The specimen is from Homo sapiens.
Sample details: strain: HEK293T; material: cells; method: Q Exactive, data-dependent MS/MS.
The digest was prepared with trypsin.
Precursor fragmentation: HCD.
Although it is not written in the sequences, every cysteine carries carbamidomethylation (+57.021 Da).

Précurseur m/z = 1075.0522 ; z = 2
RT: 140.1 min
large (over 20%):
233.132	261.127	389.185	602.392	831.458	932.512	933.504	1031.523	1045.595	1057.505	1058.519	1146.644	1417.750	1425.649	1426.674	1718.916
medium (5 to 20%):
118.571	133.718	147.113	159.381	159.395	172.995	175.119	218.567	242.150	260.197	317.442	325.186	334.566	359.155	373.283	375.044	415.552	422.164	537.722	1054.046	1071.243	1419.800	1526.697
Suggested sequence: M(ox)IQDGK(carb)GDVTITNDGATILK
Match confidence: 60%
Alternative assignments: (carb)-M(ox)IQDGKGDVTITNDGATILK (30%)
The fragments leave the site open.
Neutral mass: 2148.090 Da
Assignments for the leading candidate: y1 +K 147.113, y2 +L 260.197, y3 +I 373.283, y6 +GAT 602.392, y8 +ND 831.458, y9 +T 932.512, y10 +I 1045.595, y11 +T 1146.644, y14 +GDV 1417.750, b2 +M(ox)I 261.127, b3 +Q 389.185, b3-CH4SO 325.186, a2 233.132, int IQ 242.150